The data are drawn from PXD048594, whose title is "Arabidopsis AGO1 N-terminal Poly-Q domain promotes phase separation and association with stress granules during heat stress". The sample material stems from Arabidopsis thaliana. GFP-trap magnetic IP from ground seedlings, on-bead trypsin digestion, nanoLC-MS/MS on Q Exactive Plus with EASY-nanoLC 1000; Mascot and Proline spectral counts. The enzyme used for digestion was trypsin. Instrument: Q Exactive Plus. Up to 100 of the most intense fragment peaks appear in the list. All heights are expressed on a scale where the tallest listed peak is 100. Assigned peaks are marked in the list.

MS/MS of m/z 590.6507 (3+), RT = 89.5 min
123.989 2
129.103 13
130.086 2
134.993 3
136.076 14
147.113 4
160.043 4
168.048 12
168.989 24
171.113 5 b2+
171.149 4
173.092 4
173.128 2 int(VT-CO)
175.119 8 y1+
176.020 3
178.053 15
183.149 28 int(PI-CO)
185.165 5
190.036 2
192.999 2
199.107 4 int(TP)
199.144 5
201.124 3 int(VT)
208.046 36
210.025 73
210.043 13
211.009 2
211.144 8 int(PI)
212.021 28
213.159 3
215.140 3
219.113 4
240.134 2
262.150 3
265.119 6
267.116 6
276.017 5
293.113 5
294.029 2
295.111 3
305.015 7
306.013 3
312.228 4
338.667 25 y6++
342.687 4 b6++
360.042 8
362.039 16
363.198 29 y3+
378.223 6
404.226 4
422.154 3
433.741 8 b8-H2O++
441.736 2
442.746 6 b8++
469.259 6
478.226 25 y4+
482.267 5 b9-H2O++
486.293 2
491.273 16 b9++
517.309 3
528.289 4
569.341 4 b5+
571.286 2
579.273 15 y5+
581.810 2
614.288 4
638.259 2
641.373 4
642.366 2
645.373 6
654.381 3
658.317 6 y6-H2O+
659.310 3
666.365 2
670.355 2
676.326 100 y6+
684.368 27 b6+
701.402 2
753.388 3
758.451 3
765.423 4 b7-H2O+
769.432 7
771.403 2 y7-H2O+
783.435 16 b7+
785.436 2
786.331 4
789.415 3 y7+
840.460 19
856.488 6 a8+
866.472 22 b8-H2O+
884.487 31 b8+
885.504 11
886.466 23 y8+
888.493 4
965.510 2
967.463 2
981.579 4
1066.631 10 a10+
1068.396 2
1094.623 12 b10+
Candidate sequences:
- IGRIEDVTPIPTDSTR 99%
Calculated mass: 1768.9319 Da
Mass error: -0.9 ppm
Backbone bonds with an ion: 11 of 15
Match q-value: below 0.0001
Residues whose order the peaks leave open: I1-G2, R3-E5, S14-T15